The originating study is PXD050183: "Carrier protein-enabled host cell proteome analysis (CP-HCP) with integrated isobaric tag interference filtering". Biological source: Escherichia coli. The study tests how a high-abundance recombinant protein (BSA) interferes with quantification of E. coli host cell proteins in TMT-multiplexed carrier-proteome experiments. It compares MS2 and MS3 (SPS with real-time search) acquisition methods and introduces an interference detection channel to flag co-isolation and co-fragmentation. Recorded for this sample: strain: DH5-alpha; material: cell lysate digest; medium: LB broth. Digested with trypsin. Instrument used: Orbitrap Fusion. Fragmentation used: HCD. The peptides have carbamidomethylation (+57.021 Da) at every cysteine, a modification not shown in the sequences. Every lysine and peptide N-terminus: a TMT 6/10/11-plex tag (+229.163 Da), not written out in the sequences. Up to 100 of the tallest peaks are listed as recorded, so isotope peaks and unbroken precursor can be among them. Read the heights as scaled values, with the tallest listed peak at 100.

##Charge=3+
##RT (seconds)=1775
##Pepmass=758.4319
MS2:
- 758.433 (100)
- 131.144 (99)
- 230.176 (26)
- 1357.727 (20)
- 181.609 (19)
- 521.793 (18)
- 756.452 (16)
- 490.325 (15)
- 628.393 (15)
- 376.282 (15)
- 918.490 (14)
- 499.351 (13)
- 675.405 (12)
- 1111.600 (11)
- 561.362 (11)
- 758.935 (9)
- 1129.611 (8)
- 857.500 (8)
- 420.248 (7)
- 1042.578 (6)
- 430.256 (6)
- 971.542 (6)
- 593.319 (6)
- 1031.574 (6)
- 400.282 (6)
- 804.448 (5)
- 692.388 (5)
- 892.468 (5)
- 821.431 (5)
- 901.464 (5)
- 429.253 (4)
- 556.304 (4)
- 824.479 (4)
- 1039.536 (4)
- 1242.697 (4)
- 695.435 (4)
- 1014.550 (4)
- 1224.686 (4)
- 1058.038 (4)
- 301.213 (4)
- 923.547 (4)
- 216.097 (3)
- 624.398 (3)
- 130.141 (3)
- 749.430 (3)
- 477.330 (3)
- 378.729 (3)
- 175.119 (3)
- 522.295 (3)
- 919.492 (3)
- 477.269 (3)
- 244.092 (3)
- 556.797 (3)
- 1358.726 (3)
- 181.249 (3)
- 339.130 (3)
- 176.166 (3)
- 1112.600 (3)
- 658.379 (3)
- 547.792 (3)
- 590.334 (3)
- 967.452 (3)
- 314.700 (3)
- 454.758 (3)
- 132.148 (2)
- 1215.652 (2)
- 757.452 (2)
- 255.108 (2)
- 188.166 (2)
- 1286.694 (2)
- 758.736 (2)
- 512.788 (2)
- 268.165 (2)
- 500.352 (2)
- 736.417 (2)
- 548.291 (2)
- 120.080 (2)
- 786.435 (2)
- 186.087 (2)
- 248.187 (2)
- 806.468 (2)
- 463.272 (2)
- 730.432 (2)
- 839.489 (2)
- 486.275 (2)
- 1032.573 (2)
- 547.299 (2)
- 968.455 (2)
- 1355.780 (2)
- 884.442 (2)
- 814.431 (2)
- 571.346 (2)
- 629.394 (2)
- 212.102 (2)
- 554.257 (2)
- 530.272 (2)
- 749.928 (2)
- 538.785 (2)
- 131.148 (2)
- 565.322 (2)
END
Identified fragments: y1 376.282, y2 490.325, y3 561.362, y4 675.405, y5 804.448, y6 918.490, y7 1031.574, b2 400.282, b3 499.351, b4 628.393, b5 756.452, b6 857.500, b7 971.542, b8 1042.578, b9 1129.611, b10 1242.697, b11 1355.780, y4-NH3 658.379, y5-H2O 786.435, y6-NH3 901.464, y7-NH3 1014.550, y13-H2O^2 814.431, b6-H2O 839.489, b9-H2O 1111.600, b10-H2O 1224.686, prec^3 758.433, int NA 186.087, int NE 244.092, tag reporter 130.141, tag reporter 131.144, tag reporter 131.148, tag reporter iso1 132.148, b3 iso1 500.352, b4 iso1 629.394, b5 iso1 757.452, y6 iso1 919.492, y7 iso1 1032.573, b9-H2O iso1 1112.600
Match: GLVEQTNASLLNENANK - 99%
Mods: only the fixed ones
Elemental formula: C91[13C]8H167N25[15N]2O33
Theoretical neutral mass: 2272.2429 Da
Error: +13.6 ppm
Matched intensity: 62%
Bonds covered: 15 of 16
Protein: Anaerobic ribonucleoside-triphosphate reductase (nrdD, P28903)
Protein positions: 104-120
Taxon: Escherichia coli
Neutral mass: 2272.274 Da